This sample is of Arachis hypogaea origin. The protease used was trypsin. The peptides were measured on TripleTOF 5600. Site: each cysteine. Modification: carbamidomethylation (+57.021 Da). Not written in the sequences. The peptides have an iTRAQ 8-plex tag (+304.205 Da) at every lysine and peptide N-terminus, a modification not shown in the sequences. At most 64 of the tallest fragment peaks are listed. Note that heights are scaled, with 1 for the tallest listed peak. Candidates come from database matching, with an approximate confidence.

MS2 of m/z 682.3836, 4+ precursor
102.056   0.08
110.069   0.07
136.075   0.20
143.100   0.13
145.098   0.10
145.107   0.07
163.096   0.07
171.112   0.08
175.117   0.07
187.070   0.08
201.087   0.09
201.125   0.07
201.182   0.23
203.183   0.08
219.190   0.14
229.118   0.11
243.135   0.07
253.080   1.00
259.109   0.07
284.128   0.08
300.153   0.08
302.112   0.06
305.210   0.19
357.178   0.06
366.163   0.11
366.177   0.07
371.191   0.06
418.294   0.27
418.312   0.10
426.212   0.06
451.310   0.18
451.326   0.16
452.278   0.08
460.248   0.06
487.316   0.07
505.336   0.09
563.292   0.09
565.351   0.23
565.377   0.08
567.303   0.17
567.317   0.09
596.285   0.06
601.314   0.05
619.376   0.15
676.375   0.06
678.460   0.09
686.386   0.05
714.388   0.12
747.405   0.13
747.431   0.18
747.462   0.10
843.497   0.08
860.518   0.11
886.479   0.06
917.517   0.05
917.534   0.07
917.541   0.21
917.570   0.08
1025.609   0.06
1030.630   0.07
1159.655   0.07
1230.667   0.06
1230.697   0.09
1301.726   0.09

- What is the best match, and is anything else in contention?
  LSNQLGLEAAVEATAEFLNK
Reliability: high, 99%

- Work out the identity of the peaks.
  102.056 imm E, 300.153 int(GLE), 305.210 tag ion, 371.191 int(GLEA), 418.294 b1, 451.326 y1, 487.316 b2-18, 505.336 b2, 565.351 y2, 619.376 b3, 747.431 b4, 843.497 b5-17, 860.518 b5, 917.534 b6, 1025.609 y6, 1030.630 b7, 1159.655 b8, 1230.697 b9, 1301.726 b10